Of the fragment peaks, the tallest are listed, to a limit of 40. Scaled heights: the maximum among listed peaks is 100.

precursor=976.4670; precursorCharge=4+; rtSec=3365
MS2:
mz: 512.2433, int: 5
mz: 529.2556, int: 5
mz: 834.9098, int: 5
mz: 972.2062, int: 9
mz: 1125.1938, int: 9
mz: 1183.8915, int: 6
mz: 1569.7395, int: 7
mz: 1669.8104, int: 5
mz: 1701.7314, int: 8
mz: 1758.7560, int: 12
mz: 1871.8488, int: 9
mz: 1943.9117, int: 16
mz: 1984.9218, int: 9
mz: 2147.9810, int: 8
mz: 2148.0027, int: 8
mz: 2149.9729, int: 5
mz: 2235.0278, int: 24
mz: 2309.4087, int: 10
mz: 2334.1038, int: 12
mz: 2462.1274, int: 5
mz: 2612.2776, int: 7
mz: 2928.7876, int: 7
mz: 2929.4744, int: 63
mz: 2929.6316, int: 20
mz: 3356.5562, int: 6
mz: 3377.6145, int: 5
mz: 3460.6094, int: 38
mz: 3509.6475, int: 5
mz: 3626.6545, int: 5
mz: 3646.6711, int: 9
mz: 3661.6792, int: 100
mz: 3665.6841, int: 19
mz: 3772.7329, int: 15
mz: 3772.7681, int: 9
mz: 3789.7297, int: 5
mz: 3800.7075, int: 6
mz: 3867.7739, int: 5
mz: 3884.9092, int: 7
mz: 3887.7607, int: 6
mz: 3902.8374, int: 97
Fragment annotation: 1701.7314: y14 | 1758.7560: y15 +G | 1871.8488: y16 +L | 1984.9218: y17 +L | 2147.9810: y18 +Y | 2235.0278: y19 +S | 2334.1038: y20 +V | 1125.1938: y29³⁺ | 3460.6094: y30 +S | 3661.6792: y32 +NS | 3789.7297: y33 +Q | 1569.7395: b14 | 834.9098: b15²⁺ +V | 3356.5562: y29-NH3 | 3772.7329: y33-NH3 | 512.2433: b5-H2O | 972.2062: precursor-NH3⁴⁺ | 3902.8374: precursor
Possible sequences:
- LQNSSPDIDKVDQEVSYLLGTEEFNKGNYDEAER, probability 90%
PTMs: none | Molecular formula: C167H256N44O64 | Matched intensity: 62% | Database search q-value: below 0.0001

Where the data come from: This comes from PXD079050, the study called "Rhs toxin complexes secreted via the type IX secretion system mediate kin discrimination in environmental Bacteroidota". Sample from Chryseobacterium nematophagum. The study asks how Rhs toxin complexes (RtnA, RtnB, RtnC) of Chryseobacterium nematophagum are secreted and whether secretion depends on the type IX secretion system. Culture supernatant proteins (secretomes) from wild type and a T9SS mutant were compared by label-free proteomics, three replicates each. Sample details: material: culture supernatant (secreted proteins); time: overnight culture; extract: TCA precipitation. Digestion enzyme: trypsin. The instrument used was timsTOF HT.